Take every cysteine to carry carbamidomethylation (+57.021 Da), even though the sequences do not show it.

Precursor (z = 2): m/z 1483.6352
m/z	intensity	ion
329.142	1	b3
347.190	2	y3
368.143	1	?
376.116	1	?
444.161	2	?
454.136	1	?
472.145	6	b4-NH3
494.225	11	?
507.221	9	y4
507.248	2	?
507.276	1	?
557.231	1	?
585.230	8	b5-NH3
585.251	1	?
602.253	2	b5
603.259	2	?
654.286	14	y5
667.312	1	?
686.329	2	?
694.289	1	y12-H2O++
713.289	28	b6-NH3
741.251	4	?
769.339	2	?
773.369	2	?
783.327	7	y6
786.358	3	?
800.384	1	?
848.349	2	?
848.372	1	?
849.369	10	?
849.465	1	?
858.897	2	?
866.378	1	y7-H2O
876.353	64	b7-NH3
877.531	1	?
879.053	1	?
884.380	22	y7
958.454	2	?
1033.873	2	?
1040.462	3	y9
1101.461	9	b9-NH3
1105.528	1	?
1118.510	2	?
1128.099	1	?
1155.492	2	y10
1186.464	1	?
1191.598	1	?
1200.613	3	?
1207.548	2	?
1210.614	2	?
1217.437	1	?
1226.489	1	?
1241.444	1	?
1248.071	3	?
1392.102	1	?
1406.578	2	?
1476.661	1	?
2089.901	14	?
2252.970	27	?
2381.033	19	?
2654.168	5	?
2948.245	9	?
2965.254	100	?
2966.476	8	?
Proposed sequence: QAECLQYPQPAQFSYDGVTEFCAEK
Match probability: 90%
Other contenders: none
Elemental formula: C130H188N32O44S2 | Matched intensity: 40% | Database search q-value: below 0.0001 | Order not fixed by the main ion series: Q1-E3, C4-L5, Q6-Y15, G17-V18, A23-K25

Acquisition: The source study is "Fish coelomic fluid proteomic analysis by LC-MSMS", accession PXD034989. Digestion enzyme: trypsin. Instrument for these spectra: timsTOF Pro.